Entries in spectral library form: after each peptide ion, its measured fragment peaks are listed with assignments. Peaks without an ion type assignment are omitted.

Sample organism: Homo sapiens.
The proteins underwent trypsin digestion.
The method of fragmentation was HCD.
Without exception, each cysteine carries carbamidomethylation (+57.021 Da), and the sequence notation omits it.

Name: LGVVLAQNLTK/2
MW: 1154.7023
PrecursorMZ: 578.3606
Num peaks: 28
84.045 16 immonium Q-17
84.081 18 immonium K-17
86.097 67 immonium L/I
129.102 36 y1-18
130.086 6 y1-17
143.118 8 a2
147.113 15 y1
153.102 9 b2-18
171.113 33 b2
171.149 14 int. VV-28
185.165 9 int. VL-28
199.144 8 int. VV
213.160 7 int. VL
248.161 11 y2
256.166 13 int. GVV
270.181 71 b3
314.145 6 int. AQN
341.255 20 a4
369.249 20 b4
383.266 7 int. VVLA
427.230 8 int. LAQN
475.291 12 y4
586.318 6 y5-17
603.345 18 y5
674.382 78 y6
787.468 100 y7
886.535 71 y8
1042.627 15 y10
Confidence: near certain, 99%

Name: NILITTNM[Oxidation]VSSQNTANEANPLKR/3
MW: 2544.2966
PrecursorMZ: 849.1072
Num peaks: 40
175.119 14 y1
199.180 11 int. IL-28
200.139 100 a2
227.175 8 int. IL
228.134 82 b2
313.223 6 a3
341.218 74 b3
454.303 8 b4
513.350 18 y4
627.394 7 y5
698.433 8 y6
721.870 5 y13^2+
765.386 19 y14^2+
814.923 12 y15^2+
827.479 5 y7
888.441 8 y16^2+
913.463 6 y17-64^2+
936.949 4 y17-17^2+
941.516 12 y8
945.460 22 y17^2+
963.981 9 y18-64^2+
987.471 4 y18-17^2+
995.986 28 y18^2+
1012.557 11 y9
1014.509 32 y19-64^2+
1037.501 5 y19-18^2+
1037.998 12 y19-17^2+
1046.509 98 y19^2+
1071.052 20 y20-64^2+
1094.052 5 y20-18^2+
1094.540 8 y20-17^2+
1103.050 59 y20^2+
1113.600 7 y10
1127.591 21 y21-64^2+
1150.592 4 y21-18^2+
1151.081 7 y21-17^2+
1159.592 56 y21^2+
1227.644 9 y11
1442.744 7 y13
1529.766 19 y14
Confidence: near certain, 99%

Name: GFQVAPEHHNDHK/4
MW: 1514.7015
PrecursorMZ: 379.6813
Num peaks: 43
101.071 17 immonium Q
110.071 58 immonium H
120.081 100 immonium F
129.102 15 y1-18
130.086 9 y1-17
141.102 2 int. AP-28
143.118 6 int. VA-28
147.112 9 y1
169.097 2 int. AP
171.112 2 int. VA
177.102 66 a2
199.107 6 int. PE-28
205.097 11 b2
227.102 4 int. PE
249.097 3 int. EH-18
252.108 3 int. HN
253.092 2 int. DH
266.160 9 y2-18
267.108 4 int. EH
275.124 3 int. HH
276.133 3 int. FQ
284.171 15 y2
316.648 3 y5-18^2+
325.653 2 y5^2+
333.155 10 b3
338.489 4 y8^3+
364.160 5 int. PEH
367.135 7 int. HND
385.181 4 y6-18^2+
394.182 6 y6^2+
432.222 2 b4
449.698 3 y7-18^2+
458.704 2 y7^2+
495.229 2 y4-18
498.224 6 y8-18^2+
504.194 6 int. HHND
507.229 11 y8^2+
513.240 3 y4
542.748 3 y9^2+
632.288 3 y5-18
650.299 5 y5
730.288 5 int. PEHHND
787.357 2 y6
Confidence: near certain, 99%

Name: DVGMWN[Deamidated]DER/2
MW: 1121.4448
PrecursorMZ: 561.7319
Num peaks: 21
159.092 6 immonium W
161.075 4 int. GM-28
175.119 3 y1
187.108 100 a2
189.069 4 int. GM
215.103 34 b2
272.125 60 b3
304.163 24 y2
352.140 3 y5-17^2+
360.652 13 y5^2+
375.173 4 a4
403.167 11 b4
419.189 10 y3
426.174 3 y6^2+
454.685 3 y7^2+
534.218 34 y4
552.725 4 precursor-18^2+
589.245 4 b5
720.297 85 y5
851.339 10 y6
908.360 97 y7
Confidence: near certain, 99%

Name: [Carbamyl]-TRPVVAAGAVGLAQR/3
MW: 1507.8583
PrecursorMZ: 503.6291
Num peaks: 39
101.071 3 immonium Q
129.066 3 int. AG
129.102 7 int. VG-28
143.118 7 int. VA-28
157.097 2 int. VG
171.113 3 int. VA
175.119 8 y1
197.129 5 int. PV
200.103 5 int. AQ
242.150 2 int. VAA
298.680 3 b5^2+
303.178 3 y2
322.199 4 y6^2+
334.198 12 b6^2+
357.189 2 y3-17
369.717 20 b7^2+
374.215 18 y3
398.228 25 b8^2+
433.747 6 b9^2+
487.300 17 y4
497.284 8 b4
527.294 2 y5-17
544.321 100 y5
568.357 2 a5
596.352 19 b5
639.394 2 a6
643.390 31 y6
667.390 30 b6
710.431 3 a7
714.427 6 y7
738.430 9 b7
771.450 19 y8
795.449 41 b8
838.492 7 a9
842.489 6 y9
866.487 53 b9
913.529 2 y10
965.555 2 b10
1022.577 5 b11
Confidence: near certain, 99%